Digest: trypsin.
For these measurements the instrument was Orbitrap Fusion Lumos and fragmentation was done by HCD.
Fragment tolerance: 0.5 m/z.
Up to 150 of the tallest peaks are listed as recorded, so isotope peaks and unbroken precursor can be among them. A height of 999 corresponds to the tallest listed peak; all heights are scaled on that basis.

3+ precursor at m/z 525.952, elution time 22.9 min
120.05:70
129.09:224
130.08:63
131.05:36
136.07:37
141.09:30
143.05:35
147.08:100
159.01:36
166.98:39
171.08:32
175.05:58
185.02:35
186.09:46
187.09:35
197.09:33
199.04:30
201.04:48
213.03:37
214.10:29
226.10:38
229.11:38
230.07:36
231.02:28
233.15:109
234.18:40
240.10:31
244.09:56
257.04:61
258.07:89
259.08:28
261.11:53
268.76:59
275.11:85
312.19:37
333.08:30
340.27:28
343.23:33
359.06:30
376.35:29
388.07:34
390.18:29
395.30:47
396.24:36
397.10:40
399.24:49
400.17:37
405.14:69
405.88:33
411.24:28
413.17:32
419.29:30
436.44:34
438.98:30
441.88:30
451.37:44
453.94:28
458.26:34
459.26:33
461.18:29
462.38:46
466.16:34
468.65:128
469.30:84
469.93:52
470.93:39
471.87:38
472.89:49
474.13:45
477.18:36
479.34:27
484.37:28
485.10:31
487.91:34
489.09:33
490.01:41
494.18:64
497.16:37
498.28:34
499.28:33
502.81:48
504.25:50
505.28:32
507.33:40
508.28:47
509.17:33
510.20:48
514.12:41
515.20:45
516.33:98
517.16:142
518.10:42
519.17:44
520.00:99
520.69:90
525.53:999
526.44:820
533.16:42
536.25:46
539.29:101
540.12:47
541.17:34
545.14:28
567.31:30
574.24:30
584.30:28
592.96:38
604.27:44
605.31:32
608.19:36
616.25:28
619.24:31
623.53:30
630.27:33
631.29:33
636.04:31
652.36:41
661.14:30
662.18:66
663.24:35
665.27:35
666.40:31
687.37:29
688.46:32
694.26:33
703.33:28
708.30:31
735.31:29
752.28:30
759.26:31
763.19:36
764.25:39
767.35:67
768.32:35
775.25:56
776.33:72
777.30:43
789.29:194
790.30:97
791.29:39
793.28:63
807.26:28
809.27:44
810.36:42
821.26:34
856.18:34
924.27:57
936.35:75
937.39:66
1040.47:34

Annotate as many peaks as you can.
175.05  y1
312.19  y2
399.24  y3
536.25  y4
665.27  y5
752.28  y6
809.27  y7
405.14  y7 2+
924.27  y8
539.29  b5
652.36  b6
767.35  b7
1040.47  b10
520.69  b10 2+
129.09  a1
520.00  precursor-H2O 3+
540.12  b5 isotope
768.32  b7 isotope

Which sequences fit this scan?
- RVVLAIDGSEHSHR - 99%

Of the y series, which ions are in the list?
y1, y2, y3, y4, y5, y6, y7 and y8.

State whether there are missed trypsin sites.
1 left uncut: after R1.

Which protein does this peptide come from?
UspA domain-containing protein (A0A913Y4P2), residues 5 to 18.